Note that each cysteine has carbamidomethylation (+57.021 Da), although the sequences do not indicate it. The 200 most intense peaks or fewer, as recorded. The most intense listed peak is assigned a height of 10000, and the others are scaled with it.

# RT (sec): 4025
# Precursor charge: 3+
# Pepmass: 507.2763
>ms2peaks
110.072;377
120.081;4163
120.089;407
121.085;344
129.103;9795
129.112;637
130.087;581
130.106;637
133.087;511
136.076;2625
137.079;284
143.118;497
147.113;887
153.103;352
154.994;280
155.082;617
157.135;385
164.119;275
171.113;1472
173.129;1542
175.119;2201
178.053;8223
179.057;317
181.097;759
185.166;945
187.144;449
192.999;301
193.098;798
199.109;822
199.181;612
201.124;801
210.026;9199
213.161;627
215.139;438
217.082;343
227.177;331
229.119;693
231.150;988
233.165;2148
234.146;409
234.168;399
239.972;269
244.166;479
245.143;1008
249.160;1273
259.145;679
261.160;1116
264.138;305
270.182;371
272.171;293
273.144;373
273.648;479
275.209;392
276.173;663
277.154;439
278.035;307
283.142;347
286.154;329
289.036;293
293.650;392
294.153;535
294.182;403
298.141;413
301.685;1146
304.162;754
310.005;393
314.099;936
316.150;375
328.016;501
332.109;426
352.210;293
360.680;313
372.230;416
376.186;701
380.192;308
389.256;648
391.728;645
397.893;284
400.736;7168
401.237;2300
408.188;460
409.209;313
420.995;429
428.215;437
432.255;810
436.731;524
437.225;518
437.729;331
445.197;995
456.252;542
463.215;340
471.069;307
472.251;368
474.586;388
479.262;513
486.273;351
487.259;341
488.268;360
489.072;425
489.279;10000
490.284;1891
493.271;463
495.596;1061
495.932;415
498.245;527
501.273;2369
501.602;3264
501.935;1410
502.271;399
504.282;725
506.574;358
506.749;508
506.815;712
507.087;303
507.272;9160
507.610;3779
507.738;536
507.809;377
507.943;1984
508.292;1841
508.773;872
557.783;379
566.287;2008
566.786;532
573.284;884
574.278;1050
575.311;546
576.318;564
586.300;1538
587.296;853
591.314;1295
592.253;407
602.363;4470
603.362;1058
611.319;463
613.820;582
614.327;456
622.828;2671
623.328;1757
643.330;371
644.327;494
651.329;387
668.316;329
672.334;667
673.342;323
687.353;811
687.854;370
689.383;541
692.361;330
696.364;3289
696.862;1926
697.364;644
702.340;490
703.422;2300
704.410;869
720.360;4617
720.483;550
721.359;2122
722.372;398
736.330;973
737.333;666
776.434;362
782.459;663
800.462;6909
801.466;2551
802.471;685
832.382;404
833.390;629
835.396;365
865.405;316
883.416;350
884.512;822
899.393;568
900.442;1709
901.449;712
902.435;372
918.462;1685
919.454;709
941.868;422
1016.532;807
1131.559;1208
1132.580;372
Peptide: KFLDSEPTIGKER
Est. probability: 99%
Competing matches: none
Mods: none | Monoisotopic mass: 1518.8042 Da | Bond coverage: 12 of 12 | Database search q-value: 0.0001 | Source protein: 5'-3' exoribonuclease 1 (XRN1, P22147) | Position in protein: 959-971 | Neutral mass: 1518.807 Da
Peak assignments: 489.28 y4, 507.27 precursor^3+, 400.74 y7^2+, 800.46 y7, 720.36 b6, 602.36 y5, 120.08 F immonium, 507.61 precursor^3+ isotope, 696.36 y12^2+, 501.60 precursor-17^3+, 622.83 y11^2+, 801.47 y7 isotope, 501.27 precursor-18^3+, 401.24 y7^2+ isotope, 175.12 y1, 233.17 int FL-28, 721.36 b6 isotope, 566.29 y10^2+, 507.94 precursor^3+ 2nd isotope, 696.86 y12^2+ isotope, 490.28 y4 isotope, 623.33 y11^2+ isotope, 900.44 b8-18, 918.46 b8, 171.11 int IG, 501.94 precursor-17^3+ isotope, 591.31 b5, 1131.56 y10, 301.69 y5^2+, 261.16 int FL, 603.36 y5 isotope, 245.14 y4^2+, 314.10 int DSE-18, 199.11 int PT, 687.35 y12-18^2+, 432.26 y3, 1016.53 y9, 201.12 int LD-28, 181.10 int PT-18, 304.16 y2, 504.28 b4, 901.45 b8-18 isotope, 376.19 int FLD, 229.12 int LD, 802.47 y7 2nd isotope, 259.15 b2-17, 782.46 y7-18, 276.17 b2, 389.26 b3, 391.73 y7-18^2+, 697.36 y12^2+ 2nd isotope, 129.11 R immonium, 613.82 y11-18^2+, 456.25 y8-18^2+, 566.79 y10^2+ isotope, 143.12 int IG-28, 702.34 b6-18, 614.33 y11-18^2+ isotope, 187.14 int TI-28, 215.14 int TI, 332.11 int DSE, 372.23 b3-17, 298.14 int LDS-18, 234.17 int FL-28 isotope, 502.27 precursor-17^3+ 2nd isotope, 316.15 int LDS, 687.85 y12-18^2+ isotope, 472.25 y4-17, 486.27 b4-18, 121.09 F immonium isotope, 217.08 int SE, 487.26 b4-17, 692.36 a6, 286.15 y2-18, 409.21 b7^2+, 360.68 b6^2+, 352.21 y6^2+

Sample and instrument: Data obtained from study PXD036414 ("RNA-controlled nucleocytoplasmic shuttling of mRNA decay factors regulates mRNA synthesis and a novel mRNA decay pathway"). The material is from Saccharomyces cerevisiae. Experimental condition: treatment: anti-FLAG pull-down (bait Xrn1-FLAG); extract: SDS-PAGE in-gel tryptic digest. The sample was digested using trypsin. The instrument in this experiment was Q Exactive; ions were fragmented by HCD.